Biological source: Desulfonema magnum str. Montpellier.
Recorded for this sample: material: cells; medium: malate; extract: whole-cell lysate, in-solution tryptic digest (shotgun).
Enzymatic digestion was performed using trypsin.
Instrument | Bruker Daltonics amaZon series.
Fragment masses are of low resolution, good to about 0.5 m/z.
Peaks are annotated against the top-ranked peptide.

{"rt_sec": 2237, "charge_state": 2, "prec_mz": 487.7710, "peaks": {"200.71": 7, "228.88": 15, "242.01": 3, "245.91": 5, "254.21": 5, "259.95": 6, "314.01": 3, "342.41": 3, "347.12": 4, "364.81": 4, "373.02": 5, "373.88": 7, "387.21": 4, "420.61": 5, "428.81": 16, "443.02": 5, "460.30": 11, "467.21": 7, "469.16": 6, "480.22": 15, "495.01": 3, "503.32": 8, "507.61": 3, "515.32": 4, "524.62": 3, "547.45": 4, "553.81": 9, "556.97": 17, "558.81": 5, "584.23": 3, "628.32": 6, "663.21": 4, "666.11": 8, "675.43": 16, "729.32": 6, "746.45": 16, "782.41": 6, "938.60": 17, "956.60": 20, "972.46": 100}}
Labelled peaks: 347.12 -> y3 +TAR, 460.30 -> y4 +I, 675.43 -> y6 +SQ, 746.45 -> y7 +A, 373.88 -> y7 2+, 387.21 -> b4, 515.32 -> b5 +Q, 628.32 -> b6 +I, 729.32 -> b7 +T, 782.41 -> b8-H2O
Sequence: VEASQITAR (confident, 99%)
Modifications: none
Formula: C40H71N13O15
Mass error: +8.4 ppm
Share of listed intensity explained: 20%
Source protein: Desulfoferrodoxin (dfx, A0A975BW55)
Measured neutral mass: 973.527 Da